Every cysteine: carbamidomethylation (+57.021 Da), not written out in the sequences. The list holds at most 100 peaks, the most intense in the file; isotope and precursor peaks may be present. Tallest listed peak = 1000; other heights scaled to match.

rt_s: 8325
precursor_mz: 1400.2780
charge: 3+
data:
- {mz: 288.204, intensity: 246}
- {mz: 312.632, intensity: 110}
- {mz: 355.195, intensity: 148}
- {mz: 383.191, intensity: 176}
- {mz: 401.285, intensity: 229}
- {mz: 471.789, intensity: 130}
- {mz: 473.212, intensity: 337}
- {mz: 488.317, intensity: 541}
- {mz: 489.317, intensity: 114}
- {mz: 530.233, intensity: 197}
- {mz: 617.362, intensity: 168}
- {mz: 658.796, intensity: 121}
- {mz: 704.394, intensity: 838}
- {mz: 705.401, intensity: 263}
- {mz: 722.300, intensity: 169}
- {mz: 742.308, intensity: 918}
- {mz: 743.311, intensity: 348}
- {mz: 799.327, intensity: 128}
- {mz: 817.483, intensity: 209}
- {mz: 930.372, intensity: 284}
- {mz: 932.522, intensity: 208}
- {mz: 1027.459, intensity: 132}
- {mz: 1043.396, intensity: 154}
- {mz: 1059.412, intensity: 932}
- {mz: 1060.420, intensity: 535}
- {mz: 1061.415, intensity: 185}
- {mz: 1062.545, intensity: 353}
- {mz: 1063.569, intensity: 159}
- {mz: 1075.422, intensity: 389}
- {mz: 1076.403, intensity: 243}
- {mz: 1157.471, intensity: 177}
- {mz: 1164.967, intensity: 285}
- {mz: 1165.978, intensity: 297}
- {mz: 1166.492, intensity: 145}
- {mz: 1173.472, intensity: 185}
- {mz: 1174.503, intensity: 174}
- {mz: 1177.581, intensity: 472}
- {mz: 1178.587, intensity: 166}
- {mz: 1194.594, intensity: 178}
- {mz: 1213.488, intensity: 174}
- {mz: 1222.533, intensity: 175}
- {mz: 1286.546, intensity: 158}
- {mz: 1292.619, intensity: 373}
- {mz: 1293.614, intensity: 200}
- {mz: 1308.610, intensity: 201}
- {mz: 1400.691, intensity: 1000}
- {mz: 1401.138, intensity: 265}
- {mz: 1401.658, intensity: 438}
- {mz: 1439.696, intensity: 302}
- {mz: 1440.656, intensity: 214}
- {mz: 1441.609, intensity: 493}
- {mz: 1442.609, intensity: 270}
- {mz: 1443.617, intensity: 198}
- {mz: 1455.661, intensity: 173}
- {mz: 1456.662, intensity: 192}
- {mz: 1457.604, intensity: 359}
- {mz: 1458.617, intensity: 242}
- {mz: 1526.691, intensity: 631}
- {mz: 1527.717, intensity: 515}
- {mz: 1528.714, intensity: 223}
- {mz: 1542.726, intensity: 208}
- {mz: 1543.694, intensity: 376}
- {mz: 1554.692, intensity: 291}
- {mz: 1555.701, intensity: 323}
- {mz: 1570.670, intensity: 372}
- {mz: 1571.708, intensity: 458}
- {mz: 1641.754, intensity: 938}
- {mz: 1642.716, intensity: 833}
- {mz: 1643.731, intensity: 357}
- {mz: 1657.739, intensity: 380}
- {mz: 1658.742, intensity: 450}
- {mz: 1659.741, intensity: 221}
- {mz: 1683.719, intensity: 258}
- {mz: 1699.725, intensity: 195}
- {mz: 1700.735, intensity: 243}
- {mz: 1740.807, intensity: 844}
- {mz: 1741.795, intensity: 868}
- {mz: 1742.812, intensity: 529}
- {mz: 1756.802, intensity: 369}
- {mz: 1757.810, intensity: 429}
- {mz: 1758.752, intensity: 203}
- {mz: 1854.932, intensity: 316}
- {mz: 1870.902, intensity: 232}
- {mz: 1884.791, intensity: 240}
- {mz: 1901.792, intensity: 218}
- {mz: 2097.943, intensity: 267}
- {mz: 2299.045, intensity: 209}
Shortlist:
1) SRDNGPDGM[Oxidation]EPEGVIESNW[Oxidation]NEIVDSFDDMNLSESLLR, probability 55%
2) SRDNGPDGM[Oxidation]EPEGVIESNWNEIVDSFDDM[Oxidation]NLSESLLR, probability 35%
3) SRDNGPDGMEPEGVIESNW[Oxidation]NEIVDSFDDM[Oxidation]NLSESLLR, probability 10%
Precursor neutral mass: 4197.812 Da
Fragment assignments under the best match: 288.204 y2; 383.191 internal PEGV; 401.285 y3; 473.212 b4; 488.317 y4; 489.317 y4 iso1; 530.233 b5; 617.362 y5; 704.394 y6; 705.401 y6 iso1; 742.308 b7; 743.311 b7 iso1; 799.327 b8; 817.483 y7; 1062.545 y9; 1075.422 b10; 1164.967 b21-NH3²⁺; 1173.472 b21²⁺; 1177.581 y10; 1178.587 y10 iso1; 1292.619 y11; 1293.614 y11 iso1; 1439.696 y12; 1440.656 y25-H2O²⁺; 1457.604 b14; 1458.617 b14 iso1; 1526.691 y13; 1570.670 b15; 1641.754 y14; 1699.725 b16; 1700.735 y29²⁺; 1740.807 y15; 2299.045 y19

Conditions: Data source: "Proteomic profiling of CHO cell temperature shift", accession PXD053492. Organism(s): Cricetulus griseus. Proteolytic enzyme: trypsin. Peptides were fragmented with HCD and the spectra were recorded on Orbitrap Eclipse.